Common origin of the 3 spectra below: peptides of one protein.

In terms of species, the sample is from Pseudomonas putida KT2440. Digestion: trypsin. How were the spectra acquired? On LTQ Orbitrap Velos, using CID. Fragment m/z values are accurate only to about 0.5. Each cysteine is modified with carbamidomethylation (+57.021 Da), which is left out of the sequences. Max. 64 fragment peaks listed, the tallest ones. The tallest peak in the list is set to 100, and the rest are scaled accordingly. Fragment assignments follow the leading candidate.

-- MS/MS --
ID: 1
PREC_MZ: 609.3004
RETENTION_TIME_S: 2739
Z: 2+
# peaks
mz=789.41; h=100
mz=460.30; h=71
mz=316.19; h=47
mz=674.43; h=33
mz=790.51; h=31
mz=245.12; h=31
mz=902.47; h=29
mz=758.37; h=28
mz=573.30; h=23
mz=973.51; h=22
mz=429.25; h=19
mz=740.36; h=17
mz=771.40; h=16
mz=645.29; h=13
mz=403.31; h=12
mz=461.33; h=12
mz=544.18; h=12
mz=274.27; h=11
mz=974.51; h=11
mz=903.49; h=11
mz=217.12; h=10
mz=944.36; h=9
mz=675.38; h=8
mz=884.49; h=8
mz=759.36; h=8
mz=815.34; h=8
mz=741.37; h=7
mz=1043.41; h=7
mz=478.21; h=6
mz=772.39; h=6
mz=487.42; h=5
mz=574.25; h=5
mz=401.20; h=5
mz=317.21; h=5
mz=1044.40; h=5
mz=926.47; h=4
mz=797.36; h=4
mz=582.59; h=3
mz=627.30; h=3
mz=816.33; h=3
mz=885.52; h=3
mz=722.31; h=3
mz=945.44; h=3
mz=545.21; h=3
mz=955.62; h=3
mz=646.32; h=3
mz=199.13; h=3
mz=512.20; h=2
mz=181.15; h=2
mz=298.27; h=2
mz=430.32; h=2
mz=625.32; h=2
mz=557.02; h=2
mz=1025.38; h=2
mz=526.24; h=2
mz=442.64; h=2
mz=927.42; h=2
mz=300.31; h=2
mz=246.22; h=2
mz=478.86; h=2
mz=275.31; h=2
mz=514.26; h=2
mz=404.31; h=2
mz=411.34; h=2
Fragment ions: 274.27 is y2 +VR, 403.31 is y3 +E, 460.30 is y4 +G, 573.30 is y5 +L, 674.43 is y6 +T, 789.41 is y7 +D, 902.47 is y8 +L, 973.51 is y9 +A, 487.42 is y9^2+, 245.12 is b2 +DE, 316.19 is b3 +A, 429.25 is b4 +L, 544.18 is b5 +D, 645.29 is b6 +T, 758.37 is b7 +L, 815.34 is b8 +G, 944.36 is b9 +E, 1043.41 is b10 +V, 771.40 is y7-H2O, 884.49 is y8-H2O, 955.62 is y9-H2O, 526.24 is b5-H2O, 627.30 is b6-H2O, 740.36 is b7-H2O, 797.36 is b8-H2O, 926.47 is b9-H2O, 217.12 is a2, 401.20 is a4, 404.31 is y3 iso1, 430.32 is b4 iso1, 461.33 is y4 iso1, 545.21 is b5 iso1, 574.25 is y5 iso1, 646.32 is b6 iso1, 675.38 is y6 iso1, 741.37 is b7-H2O iso1, 759.36 is b7 iso1, 790.51 is y7 iso1, 816.33 is b8 iso1, 903.49 is y8 iso1, 945.44 is b9 iso1, 974.51 is y9 iso1, 1044.40 is b10 iso1
Interpretation: DEALDTLGEVR
Confidence in the match: 99%
Alternative assignments: none

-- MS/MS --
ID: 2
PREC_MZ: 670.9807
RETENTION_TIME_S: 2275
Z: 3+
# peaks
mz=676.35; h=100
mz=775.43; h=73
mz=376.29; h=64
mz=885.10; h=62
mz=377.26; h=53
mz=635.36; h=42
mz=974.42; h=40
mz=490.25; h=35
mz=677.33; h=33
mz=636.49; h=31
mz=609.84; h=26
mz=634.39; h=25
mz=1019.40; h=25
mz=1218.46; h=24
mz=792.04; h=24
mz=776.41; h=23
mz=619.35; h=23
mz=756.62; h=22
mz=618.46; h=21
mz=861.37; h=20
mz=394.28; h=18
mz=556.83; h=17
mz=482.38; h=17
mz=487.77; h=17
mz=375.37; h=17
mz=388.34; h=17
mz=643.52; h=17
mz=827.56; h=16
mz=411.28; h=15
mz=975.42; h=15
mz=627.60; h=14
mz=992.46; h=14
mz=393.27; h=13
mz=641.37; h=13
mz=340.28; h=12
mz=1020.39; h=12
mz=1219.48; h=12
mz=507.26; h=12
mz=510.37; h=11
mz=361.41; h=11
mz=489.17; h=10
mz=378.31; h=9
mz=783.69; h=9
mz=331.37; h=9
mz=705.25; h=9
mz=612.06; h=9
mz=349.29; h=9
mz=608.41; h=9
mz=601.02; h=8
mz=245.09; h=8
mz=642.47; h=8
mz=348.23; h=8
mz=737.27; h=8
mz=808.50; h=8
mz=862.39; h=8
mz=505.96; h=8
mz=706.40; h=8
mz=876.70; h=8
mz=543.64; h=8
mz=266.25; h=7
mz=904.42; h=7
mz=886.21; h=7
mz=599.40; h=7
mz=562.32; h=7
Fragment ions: 490.25 is y4, 619.35 is y5 +E, 676.35 is y6 +G, 775.43 is y7 +V, 388.34 is y7^2+, 904.42 is y8 +E, 1019.40 is y9 +D, 510.37 is y9^2+, 756.62 is y13^2+, 792.04 is y14^2+ +A, 827.56 is y15^2+ +A, 885.10 is y16^2+ +D, 376.29 is b7^2+, 992.46 is b9 +QL, 411.28 is b4-H2O, 861.37 is b8-H2O, 487.77 is b9-H2O^2+, 609.84 is b11-H2O^2+, 677.33 is y6 iso1, 776.41 is y7 iso1, 1020.39 is y9 iso1
Interpretation: ELDAANHQLDEVGEEVSR
Confidence in the match: 99%
Alternative assignments: none

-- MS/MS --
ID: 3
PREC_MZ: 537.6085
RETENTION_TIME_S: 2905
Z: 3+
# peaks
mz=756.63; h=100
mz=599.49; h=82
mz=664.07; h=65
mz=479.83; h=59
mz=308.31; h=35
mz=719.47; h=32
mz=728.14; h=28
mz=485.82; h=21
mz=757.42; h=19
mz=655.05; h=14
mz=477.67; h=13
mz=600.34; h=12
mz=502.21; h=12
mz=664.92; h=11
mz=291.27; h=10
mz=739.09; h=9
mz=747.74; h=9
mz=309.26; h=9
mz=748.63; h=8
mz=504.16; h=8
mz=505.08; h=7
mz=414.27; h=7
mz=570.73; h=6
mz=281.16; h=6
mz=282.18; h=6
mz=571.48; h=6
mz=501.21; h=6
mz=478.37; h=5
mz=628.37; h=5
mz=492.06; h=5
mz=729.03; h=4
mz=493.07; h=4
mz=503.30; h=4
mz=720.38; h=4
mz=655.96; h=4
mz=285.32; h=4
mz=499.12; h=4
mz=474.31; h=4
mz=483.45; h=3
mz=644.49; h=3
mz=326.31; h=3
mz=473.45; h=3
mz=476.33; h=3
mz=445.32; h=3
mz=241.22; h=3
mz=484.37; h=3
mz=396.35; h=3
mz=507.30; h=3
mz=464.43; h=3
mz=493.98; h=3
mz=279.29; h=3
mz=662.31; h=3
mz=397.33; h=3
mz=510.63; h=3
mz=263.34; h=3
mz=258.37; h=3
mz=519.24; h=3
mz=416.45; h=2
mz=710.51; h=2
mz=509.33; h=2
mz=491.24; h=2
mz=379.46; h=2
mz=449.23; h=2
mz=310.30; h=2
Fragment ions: 644.49 is y5, 477.67 is y7^2+ +YF, 599.49 is y10^2+ +GAD, 664.07 is y11^2+ +E, 728.14 is y12^2+ +Q, 485.82 is y12^3+, 756.63 is y13^2+ +G, 414.27 is b4, 655.05 is y11-H2O^2+
Interpretation: VGQEGADYFKELVR
Confidence in the match: 99%
Alternative assignments: none

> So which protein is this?
Poly granule-associated protein (PP_5008, Q88D20).

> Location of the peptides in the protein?
DEALDTLGEVR (10-20), VGQEGADYFKELVR (37-50), ELDAANHQLDEVGEEVSR (66-83).

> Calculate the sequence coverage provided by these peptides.
Residues covered: 43; residues in the protein: 139; coverage: 31%.